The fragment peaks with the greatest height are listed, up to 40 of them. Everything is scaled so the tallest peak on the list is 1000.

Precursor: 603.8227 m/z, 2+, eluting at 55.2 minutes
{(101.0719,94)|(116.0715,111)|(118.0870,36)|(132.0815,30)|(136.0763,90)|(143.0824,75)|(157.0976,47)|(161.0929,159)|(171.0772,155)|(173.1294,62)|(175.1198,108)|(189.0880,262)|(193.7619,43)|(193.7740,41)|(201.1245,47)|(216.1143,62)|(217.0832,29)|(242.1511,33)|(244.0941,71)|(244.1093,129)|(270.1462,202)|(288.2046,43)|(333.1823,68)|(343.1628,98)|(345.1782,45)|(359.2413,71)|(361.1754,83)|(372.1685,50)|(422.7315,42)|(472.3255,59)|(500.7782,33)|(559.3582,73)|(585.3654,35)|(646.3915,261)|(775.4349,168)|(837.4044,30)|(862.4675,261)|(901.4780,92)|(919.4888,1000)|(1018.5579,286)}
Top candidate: STVGSESSLALR
Confidence: 0.99
Elemental formula: C49H87N15O20; Theoretical neutral mass: 1205.6252 Da; Precursor mass error: +4.7 ppm; Explained intensity: 75%; Bonds covered: 10 of 11; Source protein: Scavenger receptor cysteine-rich domain-containing protein DMBT1 (DMBT1, Q9UGM3); Species: Homo sapiens; Residues whose order the peaks leave open: S1-T2
Fragment ions: 919.4888 y9; 1018.5579 y10; 189.0880 b2; 646.3915 y6; 862.4675 y8; 270.1462 b3-18; 775.4349 y7; 161.0929 a2; 171.0772 b2-18; 175.1198 y1; 901.4780 y9-18; 559.3582 y5; 359.2413 y3; 173.1294 int(TV-28); 472.3255 y4; 157.0976 int(VG); 201.1245 int(TV); 345.1782 b4; 288.2046 y2; 422.7315 y8-18^2+; 500.7782 y10-18^2+; 217.0832 int(SE)

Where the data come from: The origin of the sample is Homo sapiens. Conditions of this sample: material: saliva; clinical group: healthy. Fragmentation = HCD.